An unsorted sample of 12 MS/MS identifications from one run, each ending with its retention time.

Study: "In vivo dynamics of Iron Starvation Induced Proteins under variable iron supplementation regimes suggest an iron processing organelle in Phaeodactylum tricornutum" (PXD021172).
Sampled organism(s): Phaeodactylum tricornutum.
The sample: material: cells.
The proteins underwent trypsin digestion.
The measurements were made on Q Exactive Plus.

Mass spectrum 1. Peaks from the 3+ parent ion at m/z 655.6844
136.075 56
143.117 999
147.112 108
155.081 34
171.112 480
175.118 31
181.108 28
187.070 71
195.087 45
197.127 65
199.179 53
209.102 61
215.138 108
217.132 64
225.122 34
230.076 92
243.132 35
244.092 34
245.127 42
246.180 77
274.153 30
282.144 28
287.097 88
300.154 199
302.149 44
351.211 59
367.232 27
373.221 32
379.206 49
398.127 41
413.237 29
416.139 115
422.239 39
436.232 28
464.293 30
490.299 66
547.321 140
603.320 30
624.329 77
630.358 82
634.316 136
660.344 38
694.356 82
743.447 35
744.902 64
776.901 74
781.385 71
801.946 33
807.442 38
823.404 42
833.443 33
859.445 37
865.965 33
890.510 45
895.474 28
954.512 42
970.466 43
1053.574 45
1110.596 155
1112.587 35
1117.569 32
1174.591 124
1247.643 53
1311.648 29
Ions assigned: 136.075 = immonium Y, 143.117 = a(2), 147.112 = y(1), 155.081 = int(GP), 171.112 = b(2), 181.108 = int(AH-CO), 195.087 = int(HG), 197.127 = y(3)^2, 209.102 = int(AH), 215.138 = int(LE-CO), 217.132 = int(PF-CO), 225.122 = int(LE-H2O), 243.132 = int(LE), 245.127 = int(PF), 246.180 = y(2), 282.144 = b(3)-H2O, 300.154 = b(3), 302.149 = int(GPF), 379.206 = int(GLAH), 413.237 = b(4), 490.299 = y(4), 547.321 = y(5), 630.358 = y(6)-CH4SO, 694.356 = y(6), 744.902 = y(14)-CH4SO^2, 776.901 = y(14)^2, 807.442 = y(7), 833.443 = y(15)^2, 890.510 = y(8)-CH4SO, 954.512 = y(8), 1053.574 = y(9)-CH4SO, 1110.596 = y(10)-CH4SO, 1117.569 = y(9), 1174.591 = y(10), 1247.643 = y(11)-CH4SO, 1311.648 = y(11)
Match: GLEIGLAHGYFLM(ox)GPFVK 0.99
Eluted at 66.2 min

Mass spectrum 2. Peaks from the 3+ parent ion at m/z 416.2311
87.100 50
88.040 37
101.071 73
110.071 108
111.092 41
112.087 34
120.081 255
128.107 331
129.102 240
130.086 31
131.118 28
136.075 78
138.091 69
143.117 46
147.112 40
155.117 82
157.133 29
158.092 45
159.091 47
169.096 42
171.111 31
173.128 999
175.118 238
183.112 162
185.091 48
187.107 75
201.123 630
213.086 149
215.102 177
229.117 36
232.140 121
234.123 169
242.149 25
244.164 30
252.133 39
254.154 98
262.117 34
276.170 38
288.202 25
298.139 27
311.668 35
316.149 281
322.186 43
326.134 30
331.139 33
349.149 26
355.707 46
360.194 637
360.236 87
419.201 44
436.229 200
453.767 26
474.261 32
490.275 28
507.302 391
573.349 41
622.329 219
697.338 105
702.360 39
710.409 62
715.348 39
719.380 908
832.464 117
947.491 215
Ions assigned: 88.040 = immonium D, 112.087 = immonium R-NH3, 120.081 = immonium F, 158.092 = y(1)-NH3, 173.128 = a(2), 175.118 = y(1), 183.112 = b(2)-H2O, 185.091 = int(PD-CO), 187.107 = int(VD-CO), 201.123 = b(2), 213.086 = int(PD), 215.102 = int(VD), 229.117 = int(DL), 232.140 = y(2), 254.154 = y(4)^2, 276.170 = int(FK), 298.139 = int(TVD-H2O), 311.668 = y(5)^2, 316.149 = int(TVD), 360.194 = y(6)^2, 360.236 = y(3), 490.275 = y(4)-NH3, 507.302 = y(4), 622.329 = y(5), 702.360 = y(6)-NH3, 719.380 = y(6), 832.464 = y(7), 947.491 = y(8)
Match: VTVDLPDFKGR 0.99
Eluted at 41.3 min

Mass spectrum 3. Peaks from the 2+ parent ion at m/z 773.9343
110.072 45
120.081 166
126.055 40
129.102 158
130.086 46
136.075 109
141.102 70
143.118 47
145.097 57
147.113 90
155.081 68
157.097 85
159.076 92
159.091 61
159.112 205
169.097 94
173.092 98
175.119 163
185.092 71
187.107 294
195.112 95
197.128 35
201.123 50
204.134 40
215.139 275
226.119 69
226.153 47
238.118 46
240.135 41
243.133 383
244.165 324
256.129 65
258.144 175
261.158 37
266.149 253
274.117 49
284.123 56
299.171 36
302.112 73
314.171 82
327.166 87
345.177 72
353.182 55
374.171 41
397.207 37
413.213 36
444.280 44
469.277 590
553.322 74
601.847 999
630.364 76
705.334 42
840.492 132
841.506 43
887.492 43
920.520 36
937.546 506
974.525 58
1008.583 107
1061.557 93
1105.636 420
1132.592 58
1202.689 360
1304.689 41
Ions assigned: 157.097 = int(SP-CO), 159.076 = int(AS), 159.112 = a(2), 169.097 = b(2)-H2O, 175.119 = y(1), 185.092 = int(SP), 187.107 = b(2), 195.112 = int(PP), 215.139 = int(LE-CO), 238.118 = int(ASP-H2O), 240.135 = b(3)-H2O, 243.133 = int(LE), 256.129 = int(ASP), 258.144 = b(3), 266.149 = int(PPA), 327.166 = b(4)-H2O, 345.177 = b(4), 353.182 = int(ASPP), 469.277 = y(8)^2, 553.322 = y(10)^2, 601.847 = y(11)^2, 840.492 = y(7), 920.520 = y(8)-NH3, 937.546 = y(8), 1008.583 = y(9), 1105.636 = y(10), 1202.689 = y(11)
Match: SVASPPAPPLNVLER 0.99
Eluted at 52.4 min

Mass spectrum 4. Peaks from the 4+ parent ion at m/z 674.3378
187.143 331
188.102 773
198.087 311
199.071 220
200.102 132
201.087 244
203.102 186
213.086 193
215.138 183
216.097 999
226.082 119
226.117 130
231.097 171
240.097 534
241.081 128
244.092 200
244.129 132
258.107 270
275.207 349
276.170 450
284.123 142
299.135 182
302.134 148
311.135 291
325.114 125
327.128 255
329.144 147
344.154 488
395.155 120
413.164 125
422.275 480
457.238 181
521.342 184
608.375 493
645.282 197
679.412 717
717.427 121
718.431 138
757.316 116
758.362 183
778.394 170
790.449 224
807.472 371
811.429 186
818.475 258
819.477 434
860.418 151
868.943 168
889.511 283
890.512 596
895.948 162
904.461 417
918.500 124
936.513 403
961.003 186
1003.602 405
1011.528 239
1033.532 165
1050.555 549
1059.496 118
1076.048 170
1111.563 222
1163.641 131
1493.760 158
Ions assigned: 187.143 = int(TL-CO), 188.102 = a(2), 198.087 = b(2)-H2O, 199.071 = b(2)-NH3, 200.102 = int(QA), 201.087 = int(AE), 203.102 = int(TE-CO), 213.086 = int(TE-H2O), 215.138 = int(TL), 216.097 = b(2), 231.097 = int(TE), 240.097 = int(EQ-H2O), 244.092 = int(DQ), 244.129 = int(DK), 258.107 = int(EQ), 275.207 = y(2), 276.170 = int(FK), 284.123 = int(AET-H2O), 302.134 = int(AET), 311.135 = int(EQA-H2O), 327.128 = b(3)-H2O, 329.144 = int(EQA), 422.275 = y(3), 521.342 = y(4), 608.375 = y(5), 679.412 = y(6), 790.449 = y(7)-NH3, 807.472 = y(7), 811.429 = y(14)^2, 868.943 = y(15)^2, 895.948 = y(16)-NH3^2, 904.461 = y(16)^2, 918.500 = y(8)-H2O, 936.513 = y(8), 961.003 = y(17)^2, 1011.528 = y(18)^2, 1033.532 = y(9)-NH3, 1050.555 = y(9), 1076.048 = y(19)^2, 1111.563 = y(20)^2, 1163.641 = y(10), 1493.760 = y(13)
Match: NTEQAETLADKSDQLNEQASVFKK 0.99
Eluted at 36.2 min

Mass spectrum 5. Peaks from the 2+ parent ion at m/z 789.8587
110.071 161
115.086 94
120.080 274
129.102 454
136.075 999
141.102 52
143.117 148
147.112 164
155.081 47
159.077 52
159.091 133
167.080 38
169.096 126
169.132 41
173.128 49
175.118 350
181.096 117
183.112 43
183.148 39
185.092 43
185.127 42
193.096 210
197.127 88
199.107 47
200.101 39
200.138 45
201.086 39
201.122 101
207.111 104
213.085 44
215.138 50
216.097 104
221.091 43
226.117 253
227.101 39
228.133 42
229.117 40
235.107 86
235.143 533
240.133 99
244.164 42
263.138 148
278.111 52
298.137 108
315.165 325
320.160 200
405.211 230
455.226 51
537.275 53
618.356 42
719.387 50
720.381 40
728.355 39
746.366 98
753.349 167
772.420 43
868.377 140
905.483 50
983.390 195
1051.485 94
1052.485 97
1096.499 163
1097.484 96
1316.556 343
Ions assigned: 120.080 = immonium F, 136.075 = immonium Y, 175.118 = y(1), 193.096 = int(GY-CO), 201.122 = int(LD-CO), 207.111 = int(SF-CO), 221.091 = int(GY), 229.117 = int(LD), 235.107 = int(SF), 235.143 = a(2), 263.138 = b(2), 320.160 = b(3), 537.275 = y(4), 753.349 = y(6), 868.377 = y(7), 983.390 = y(8), 1096.499 = y(9), 1316.556 = y(11)
Match: YVGYLDDSESFQR 0.99
Eluted at 45.4 min

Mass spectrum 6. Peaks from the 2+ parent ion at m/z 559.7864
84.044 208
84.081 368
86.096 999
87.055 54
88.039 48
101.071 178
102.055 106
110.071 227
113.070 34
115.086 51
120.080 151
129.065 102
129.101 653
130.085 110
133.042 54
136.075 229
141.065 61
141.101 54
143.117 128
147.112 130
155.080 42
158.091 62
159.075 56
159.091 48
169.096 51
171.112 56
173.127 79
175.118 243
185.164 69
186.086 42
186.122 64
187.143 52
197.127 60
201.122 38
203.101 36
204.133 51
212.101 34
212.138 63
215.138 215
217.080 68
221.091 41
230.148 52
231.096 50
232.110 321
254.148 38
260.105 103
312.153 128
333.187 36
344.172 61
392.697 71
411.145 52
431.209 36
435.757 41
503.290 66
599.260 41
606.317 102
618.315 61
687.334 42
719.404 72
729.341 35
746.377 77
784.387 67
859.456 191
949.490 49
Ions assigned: 84.044 = immonium Q-NH3, 86.096 = immonium L/I, 88.039 = immonium D, 101.071 = immonium Q, 133.042 = a(1), 158.091 = y(1)-NH3, 175.118 = y(1), 232.110 = a(2), 260.105 = b(2), 503.290 = y(5), 618.315 = y(6), 729.341 = y(7)-NH3, 746.377 = y(7), 859.456 = y(8)
Match: C(cam)VLQDTAGVR 0.99
Eluted at 26.4 min

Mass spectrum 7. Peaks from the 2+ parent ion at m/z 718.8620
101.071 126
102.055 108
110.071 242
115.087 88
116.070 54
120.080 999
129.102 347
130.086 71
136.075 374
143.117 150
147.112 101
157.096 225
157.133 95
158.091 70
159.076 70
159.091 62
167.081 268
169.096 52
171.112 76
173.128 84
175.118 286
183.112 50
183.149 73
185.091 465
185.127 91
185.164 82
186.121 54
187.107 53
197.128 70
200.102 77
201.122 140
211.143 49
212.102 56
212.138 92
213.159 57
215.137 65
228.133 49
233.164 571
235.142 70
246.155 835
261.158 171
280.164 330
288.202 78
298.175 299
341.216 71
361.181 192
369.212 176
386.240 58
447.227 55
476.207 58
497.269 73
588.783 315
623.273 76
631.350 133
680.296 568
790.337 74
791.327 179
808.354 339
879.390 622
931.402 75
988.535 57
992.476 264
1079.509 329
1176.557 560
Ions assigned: 101.071 = immonium Q, 120.080 = immonium F, 157.096 = int(PS-CO), 157.133 = int(LA-CO), 158.091 = y(1)-NH3, 167.081 = int(PS-H2O), 173.128 = int(SL-CO), 175.118 = y(1), 183.112 = int(SL-H2O), 183.149 = int(LP-CO), 185.091 = int(PS), 185.127 = int(LA), 200.102 = int(AQ), 201.122 = int(SL), 211.143 = int(LP), 233.164 = a(2), 246.155 = y(2), 261.158 = b(2), 280.164 = int(LPS-H2O), 298.175 = int(LPS), 361.181 = y(3), 369.212 = int(PSLA), 476.207 = y(4), 497.269 = int(PSLAQ), 588.783 = y(11)^2, 623.273 = y(5), 680.296 = y(6), 790.337 = y(7)-H2O, 791.327 = y(7)-NH3, 808.354 = y(7), 879.390 = y(8), 992.476 = y(9), 1079.509 = y(10), 1176.557 = y(11)
Match: FLPSLAQGFDDAR 0.99
Eluted at 57.4 min

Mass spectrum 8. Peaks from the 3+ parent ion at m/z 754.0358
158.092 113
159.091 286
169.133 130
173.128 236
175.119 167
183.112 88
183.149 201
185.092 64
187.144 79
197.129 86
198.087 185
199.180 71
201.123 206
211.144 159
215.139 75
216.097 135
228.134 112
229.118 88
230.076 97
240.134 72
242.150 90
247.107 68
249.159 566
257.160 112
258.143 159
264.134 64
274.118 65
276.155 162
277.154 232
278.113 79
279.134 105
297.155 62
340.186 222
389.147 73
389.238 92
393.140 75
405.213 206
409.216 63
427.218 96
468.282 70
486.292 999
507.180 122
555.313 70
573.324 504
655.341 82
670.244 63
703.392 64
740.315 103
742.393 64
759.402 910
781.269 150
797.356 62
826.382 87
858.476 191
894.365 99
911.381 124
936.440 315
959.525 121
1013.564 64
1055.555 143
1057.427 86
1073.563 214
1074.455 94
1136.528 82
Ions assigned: 159.091 = immonium W, 173.128 = int(TV-CO), 183.112 = int(TV-H2O), 183.149 = int(PL-CO), 185.092 = int(SP), 198.087 = int(NT-H2O), 201.123 = int(TV), 211.144 = int(PL), 216.097 = int(NT), 228.134 = int(LN), 230.076 = int(ND), 242.150 = int(LQ), 249.159 = a(2), 258.143 = y(2)-H2O, 274.118 = int(WS), 276.155 = y(2), 277.154 = b(2), 278.113 = int(YN), 340.186 = int(PLE), 389.238 = y(3), 393.140 = int(YND), 405.213 = b(3), 427.218 = int(SPLE), 468.282 = y(4)-H2O, 486.292 = y(4), 507.180 = int(YNDN), 555.313 = y(5)-H2O, 573.324 = y(5), 759.402 = y(6), 797.356 = b(6), 858.476 = y(7), 894.365 = b(7)-NH3, 911.381 = b(7), 959.525 = y(8), 1055.555 = y(9)-H2O, 1057.427 = b(8)-NH3, 1073.563 = y(9), 1074.455 = b(8)
Match: YLQYNDNYLNTVWSPLEK 0.99
Eluted at 70.4 min

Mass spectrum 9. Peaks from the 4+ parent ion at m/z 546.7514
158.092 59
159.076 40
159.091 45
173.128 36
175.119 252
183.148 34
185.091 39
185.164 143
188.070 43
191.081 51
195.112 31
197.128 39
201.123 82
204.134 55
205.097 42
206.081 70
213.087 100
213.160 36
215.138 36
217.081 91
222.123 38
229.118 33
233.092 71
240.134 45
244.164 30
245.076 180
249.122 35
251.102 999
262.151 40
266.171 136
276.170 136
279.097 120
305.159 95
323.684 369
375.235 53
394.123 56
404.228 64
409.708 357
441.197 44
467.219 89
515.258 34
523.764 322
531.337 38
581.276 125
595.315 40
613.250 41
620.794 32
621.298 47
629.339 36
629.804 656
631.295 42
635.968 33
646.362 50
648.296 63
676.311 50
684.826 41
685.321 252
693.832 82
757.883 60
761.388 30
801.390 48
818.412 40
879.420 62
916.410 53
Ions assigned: 158.092 = y(1)-NH3, 173.128 = int(IS-CO), 175.119 = y(1), 185.091 = int(PD-CO), 201.123 = int(IS), 213.087 = int(PD), 217.081 = int(DE-CO), 229.118 = int(DI), 245.076 = int(DE), 251.102 = a(2), 262.151 = y(2), 266.171 = y(4)^2, 276.170 = int(FK), 279.097 = b(2), 323.684 = y(5)^2, 375.235 = y(3), 394.123 = b(3), 404.228 = int(FKQ), 409.708 = y(7)^2, 441.197 = int(PDID), 467.219 = y(8)^2, 523.764 = y(9)^2, 531.337 = y(4), 581.276 = y(10)^2, 620.794 = y(11)-H2O^2, 621.298 = y(11)-H2O^2 13C, 629.339 = y(5)-NH3, 629.804 = y(11)^2, 635.968 = y(16)^3, 646.362 = y(5), 684.826 = y(12)-H2O^2, 685.321 = y(12)-NH3^2, 693.832 = y(12)^2, 757.883 = y(13)^2, 761.388 = y(6), 801.390 = y(7)-NH3, 818.412 = y(7), 916.410 = y(8)-NH3
Match: DYDEFKQPDIDGDDRISR 0.99
Eluted at 39.1 min

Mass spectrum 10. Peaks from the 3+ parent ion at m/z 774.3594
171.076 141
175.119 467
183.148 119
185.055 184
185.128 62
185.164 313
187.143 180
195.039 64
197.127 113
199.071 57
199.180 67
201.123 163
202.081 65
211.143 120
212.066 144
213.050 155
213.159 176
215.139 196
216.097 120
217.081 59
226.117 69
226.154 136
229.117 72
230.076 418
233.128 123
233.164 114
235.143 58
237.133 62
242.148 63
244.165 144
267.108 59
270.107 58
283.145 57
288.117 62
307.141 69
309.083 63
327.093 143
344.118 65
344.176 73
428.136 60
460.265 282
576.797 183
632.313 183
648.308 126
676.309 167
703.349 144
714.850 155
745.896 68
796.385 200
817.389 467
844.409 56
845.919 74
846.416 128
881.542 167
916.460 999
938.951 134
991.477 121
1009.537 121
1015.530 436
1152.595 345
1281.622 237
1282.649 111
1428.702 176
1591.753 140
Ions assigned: 175.119 = y(1), 201.123 = int(EV-CO), 202.081 = a(2), 212.066 = b(2)-H2O, 213.050 = b(2)-NH3, 216.097 = int(NT), 229.117 = int(EV), 230.076 = b(2), 237.133 = int(HV), 267.108 = int(EH), 270.107 = int(TGE-H2O), 288.117 = int(TGE), 327.093 = b(3)-NH3, 344.118 = b(3), 344.176 = y(2)-NH3, 428.136 = b(4)-NH3, 460.265 = y(3), 576.797 = y(10)^2, 632.313 = y(5), 703.349 = y(6), 714.850 = y(12)^2, 796.385 = y(13)^2, 817.389 = y(7), 845.919 = y(14)^2, 846.416 = y(14)^2 13C, 916.460 = y(8), 938.951 = y(16)^2, 1015.530 = y(9), 1152.595 = y(10), 1281.622 = y(11), 1428.702 = y(12), 1591.753 = y(13)
Match: DNNTGEVYFEHVVNAGDVWR 0.99
Eluted at 64.6 min

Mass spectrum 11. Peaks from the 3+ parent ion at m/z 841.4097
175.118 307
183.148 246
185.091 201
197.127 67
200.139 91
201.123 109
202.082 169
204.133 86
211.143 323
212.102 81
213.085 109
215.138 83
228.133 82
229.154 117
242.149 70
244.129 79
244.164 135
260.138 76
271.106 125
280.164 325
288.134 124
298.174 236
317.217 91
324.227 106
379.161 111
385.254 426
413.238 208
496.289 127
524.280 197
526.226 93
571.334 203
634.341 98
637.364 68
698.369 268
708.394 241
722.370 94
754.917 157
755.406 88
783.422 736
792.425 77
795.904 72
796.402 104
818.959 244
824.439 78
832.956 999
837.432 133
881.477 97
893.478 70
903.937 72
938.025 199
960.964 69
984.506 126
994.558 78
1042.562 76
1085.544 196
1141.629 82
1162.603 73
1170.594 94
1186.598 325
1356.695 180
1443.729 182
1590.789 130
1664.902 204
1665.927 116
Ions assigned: 175.118 = y(1), 260.138 = a(2), 288.134 = b(2), 385.254 = y(3), 571.334 = y(4), 708.394 = y(5), 722.370 = y(12)^2, 795.904 = y(13)^2, 796.402 = y(13)^2 13C, 837.432 = y(6), 903.937 = y(15)^2, 960.964 = y(16)^2, 984.506 = y(7), 1085.544 = y(8), 1186.598 = y(9), 1356.695 = y(11), 1443.729 = y(12), 1590.789 = y(13)
Match: WTSNLNSEFSGLTTFEHWPIR 0.99
Eluted at 71.7 min

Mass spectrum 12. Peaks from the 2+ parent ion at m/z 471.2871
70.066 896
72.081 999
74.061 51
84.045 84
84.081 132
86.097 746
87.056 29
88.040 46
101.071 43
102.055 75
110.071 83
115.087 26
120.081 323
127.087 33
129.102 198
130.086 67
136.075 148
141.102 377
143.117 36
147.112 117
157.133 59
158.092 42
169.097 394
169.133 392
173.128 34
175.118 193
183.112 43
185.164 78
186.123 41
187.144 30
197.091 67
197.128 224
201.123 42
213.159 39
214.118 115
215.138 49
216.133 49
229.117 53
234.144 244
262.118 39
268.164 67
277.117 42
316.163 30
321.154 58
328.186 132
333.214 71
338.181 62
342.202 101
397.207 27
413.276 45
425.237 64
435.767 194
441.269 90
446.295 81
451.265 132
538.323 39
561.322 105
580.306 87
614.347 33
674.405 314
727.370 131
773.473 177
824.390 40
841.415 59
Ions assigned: 70.066 = immonium P, 72.081 = immonium V, 84.081 = immonium K-NH3, 86.097 = immonium L/I, 88.040 = immonium D, 129.102 = y(1)-H2O, 130.086 = y(1)-NH3, 141.102 = a(2), 147.112 = y(1), 169.097 = b(2), 169.133 = int(PV-CO), 185.164 = int(VI-CO), 197.128 = int(PV), 201.123 = int(ID-CO), 213.159 = int(VI), 215.138 = y(4)-NH3^2, 216.133 = y(2)-H2O, 229.117 = int(ID), 234.144 = y(2), 268.164 = b(3), 328.186 = int(VID), 333.214 = y(3), 342.202 = int(IDL), 425.237 = int(PVID), 435.767 = y(8)^2, 441.269 = int(VIDL), 446.295 = y(4), 538.323 = int(PVIDL), 561.322 = y(5), 674.405 = y(6), 773.473 = y(7)
Match: APVIDLVSK 0.99
Eluted at 41.4 min